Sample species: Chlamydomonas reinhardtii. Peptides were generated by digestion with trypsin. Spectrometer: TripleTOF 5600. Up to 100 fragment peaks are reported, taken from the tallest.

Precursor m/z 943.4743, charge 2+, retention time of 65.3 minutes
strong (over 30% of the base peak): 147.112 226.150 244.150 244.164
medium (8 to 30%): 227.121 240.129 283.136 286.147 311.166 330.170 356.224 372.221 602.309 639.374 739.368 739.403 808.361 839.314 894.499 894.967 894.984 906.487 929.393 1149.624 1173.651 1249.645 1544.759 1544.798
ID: DQPERLS(ph)LGGNPLGGAPK (fairly high)
Modified residues: phosphorylation on S7; Elemental formula: C77H129N24O29P; Explained intensity: 36%; Cleavages seen: 5 of 17; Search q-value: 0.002; Protein match: WW domain-containing protein (CHLRE_10g444450v5, A0A2K3DAQ3); Organism: Chlamydomonas reinhardtii
Peak annotations:
- y2, 244.164
- y1, 147.112
- internal-GGAP, 283.136
- y4, 372.221
- y7, 639.374
- b6, 739.368
- b16-H3PO4, 1544.759